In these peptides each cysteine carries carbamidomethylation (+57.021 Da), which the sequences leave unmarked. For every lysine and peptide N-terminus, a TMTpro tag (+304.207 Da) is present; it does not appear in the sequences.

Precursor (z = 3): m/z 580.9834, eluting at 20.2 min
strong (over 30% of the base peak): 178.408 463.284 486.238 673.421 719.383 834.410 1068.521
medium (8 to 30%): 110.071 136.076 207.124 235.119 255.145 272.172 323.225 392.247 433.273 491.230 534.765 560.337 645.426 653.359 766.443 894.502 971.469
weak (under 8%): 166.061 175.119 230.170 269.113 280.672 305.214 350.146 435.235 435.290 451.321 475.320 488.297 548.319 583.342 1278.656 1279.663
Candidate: SAPIPHDGNLYPR
Match probability: 99%
Modifications: only the fixed ones | Precursor mass error: +0.2 ppm | Explained intensity: 74% | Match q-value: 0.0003 | Source protein: Syntenin-1 (SDCBP, O00560) | Location: 36-48 | Protein's organism: Homo sapiens | Neutral mass: 1739.928 Da | Cleavage: one end was not made by the enzyme | Order not shown by the fragments: G8-N9
Ions assigned:
175.119 y1
272.172 y2
435.235 y3
548.319 y4
719.383 y6
834.410 y7
971.469 y8
486.238 y8++
1068.521 y9
534.765 y9++
1278.656 y11
392.247 b1
463.284 b2
560.337 b3
673.421 b4
255.145 y2-NH3
435.290 a2
645.426 a4
207.124 PH-CO internal
235.119 PH internal
350.146 PHD internal
110.071 immonium H
136.076 immonium Y
305.214 intact tag
1279.663 y11 M+1

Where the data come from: Sample: Homo sapiens. Experimental condition: strain: HCT116; material: cell lysate; extract: soluble fraction after 48-58 °C heat gradient; multiplexed treatments: water control, O-acetyl-ADP-ribose, ADP-ribose, nicotinamide, NAD, AMP (1 mM each). Protease used: trypsin. Fragment spectra were generated by HCD and measured on Orbitrap Fusion Lumos.